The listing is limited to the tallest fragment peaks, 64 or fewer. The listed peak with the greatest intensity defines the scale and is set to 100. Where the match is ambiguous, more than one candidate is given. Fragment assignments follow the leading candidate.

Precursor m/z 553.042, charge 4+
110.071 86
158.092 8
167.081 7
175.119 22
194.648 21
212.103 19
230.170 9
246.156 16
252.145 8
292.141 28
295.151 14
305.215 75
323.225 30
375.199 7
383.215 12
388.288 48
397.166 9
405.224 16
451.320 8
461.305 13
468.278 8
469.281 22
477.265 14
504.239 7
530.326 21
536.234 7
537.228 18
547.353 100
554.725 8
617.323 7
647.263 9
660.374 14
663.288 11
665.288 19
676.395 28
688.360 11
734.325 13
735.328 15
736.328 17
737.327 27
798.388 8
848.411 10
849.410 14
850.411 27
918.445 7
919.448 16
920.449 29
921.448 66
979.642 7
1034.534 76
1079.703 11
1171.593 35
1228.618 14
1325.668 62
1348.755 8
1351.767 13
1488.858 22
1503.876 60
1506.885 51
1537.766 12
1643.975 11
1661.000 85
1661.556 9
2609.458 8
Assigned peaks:
110.071	imm H
158.092	y1-NH3
175.119	y1
246.156	y2
292.141	int PGH
305.215	whole tag
375.199	y3
405.224	int PGHL
530.326	b2-NH3
547.353	b2
663.288	y5
676.395	b3
734.325	y6
918.445	y8
Sequence: NK[TMTpro]EPNPGHLAIAQC[Carbamidomethyl]EAR, 99%
Modified residues: a TMTpro tag on K2 and carbamidomethylation on C14
Calculated monoisotopic mass: 2208.1394 Da
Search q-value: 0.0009
Protein: NAD-dependent protein deacylase sirtuin-5, mitochondrial (Sirt5, Q68FX9)
Organism: Rattus norvegicus
Neutral mass: 2208.139 Da

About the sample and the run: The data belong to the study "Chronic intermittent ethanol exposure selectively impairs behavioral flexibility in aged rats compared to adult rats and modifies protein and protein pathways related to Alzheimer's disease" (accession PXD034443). Sampled organism(s): Rattus norvegicus. Sample details: material: hippocampus; time: young adult (8 weeks old at start); tmt mix: ethanol gavage and water gavage rats; fraction: 16. Enzyme: trypsin. Analysis was carried out on Q Exactive HF.